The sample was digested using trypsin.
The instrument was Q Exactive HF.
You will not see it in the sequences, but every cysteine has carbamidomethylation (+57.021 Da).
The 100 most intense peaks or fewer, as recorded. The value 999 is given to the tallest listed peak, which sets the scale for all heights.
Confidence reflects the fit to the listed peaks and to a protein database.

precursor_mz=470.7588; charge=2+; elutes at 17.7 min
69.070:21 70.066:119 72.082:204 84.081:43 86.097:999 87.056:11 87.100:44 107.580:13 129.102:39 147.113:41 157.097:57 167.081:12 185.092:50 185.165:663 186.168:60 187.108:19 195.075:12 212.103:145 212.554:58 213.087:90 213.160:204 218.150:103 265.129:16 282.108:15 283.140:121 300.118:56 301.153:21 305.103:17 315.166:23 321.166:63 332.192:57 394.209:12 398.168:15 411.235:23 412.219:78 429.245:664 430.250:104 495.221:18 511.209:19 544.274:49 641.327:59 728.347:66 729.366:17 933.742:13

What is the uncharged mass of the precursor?
Neutral mass = 2 × (m/z − 1.00728) = 939.503 Da.

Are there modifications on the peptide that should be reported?
Modifications to report: none.

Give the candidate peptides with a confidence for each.
IVDPSPNAK (firm)

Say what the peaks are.
m/z 147.113: y1
m/z 218.150: y2
m/z 332.192: y3
m/z 429.245: y4
m/z 213.160: b2
m/z 129.102: y1-H2O
m/z 315.166: y3-NH3
m/z 411.235: y4-H2O
m/z 412.219: y4-NH3
m/z 185.165: a2
m/z 157.097: int. PS-CO
m/z 167.081: int. PS-H2O
m/z 185.092: int. PS
m/z 212.103: int. PN
m/z 213.087: int. DP
m/z 282.108: int. DPS-H2O
m/z 283.140: int. PNA
m/z 300.118: int. DPS
m/z 70.066: imm P
m/z 72.082: imm V
m/z 84.081: imm K-NH3
m/z 86.097: imm L/I
m/z 87.056: imm N
m/z 87.100: imm L/I 13C
m/z 186.168: a2 13C
m/z 430.250: y4 13C